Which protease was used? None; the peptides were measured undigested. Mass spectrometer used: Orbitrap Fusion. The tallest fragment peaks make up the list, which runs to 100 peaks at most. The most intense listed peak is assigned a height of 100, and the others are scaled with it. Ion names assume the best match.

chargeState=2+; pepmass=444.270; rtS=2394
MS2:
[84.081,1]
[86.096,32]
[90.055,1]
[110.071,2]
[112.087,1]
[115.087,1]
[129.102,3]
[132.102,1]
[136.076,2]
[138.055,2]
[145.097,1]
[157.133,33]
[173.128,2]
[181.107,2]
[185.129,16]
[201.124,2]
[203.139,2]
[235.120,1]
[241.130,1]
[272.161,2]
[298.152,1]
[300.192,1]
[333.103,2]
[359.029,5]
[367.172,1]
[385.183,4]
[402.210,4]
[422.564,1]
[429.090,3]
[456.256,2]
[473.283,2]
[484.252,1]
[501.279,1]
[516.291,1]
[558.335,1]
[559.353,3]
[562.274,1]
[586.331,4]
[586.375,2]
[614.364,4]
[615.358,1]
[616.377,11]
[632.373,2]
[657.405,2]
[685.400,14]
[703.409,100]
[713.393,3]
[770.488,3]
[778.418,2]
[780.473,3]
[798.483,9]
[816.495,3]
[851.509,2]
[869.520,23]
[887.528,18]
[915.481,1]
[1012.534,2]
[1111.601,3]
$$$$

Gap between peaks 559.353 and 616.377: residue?
A residue mass of 57.021, that of glycine (G), matches the observed gap of 57.024.

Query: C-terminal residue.
Alanine, symbol A.

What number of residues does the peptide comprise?
A total of 9 residues.

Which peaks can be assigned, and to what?
90.055  y1
203.139  y2
559.353  y5
616.377  y6
703.409  y7
816.495  y8
185.129  b2
272.161  b3
586.331  b6
685.400  b7
798.483  b8
780.473  b8-H2O
157.133  a2
558.335  a6
657.405  a7
770.488  a8
887.528  p
173.128  int(LS-CO)
201.124  int(LS)
402.210  int(SGTR)
86.096  imm. L/I
112.087  imm. R-NH3

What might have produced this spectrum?
  ALSGTRVLA, probability 0.99

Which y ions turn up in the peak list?
y1, y2, y5, y6, y7 and y8.

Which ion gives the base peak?
It is y7 at m/z 703.409: the last 7 residues (SGTRVLA), charge 1+.

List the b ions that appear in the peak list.
b2, b3, b6, b7 and b8.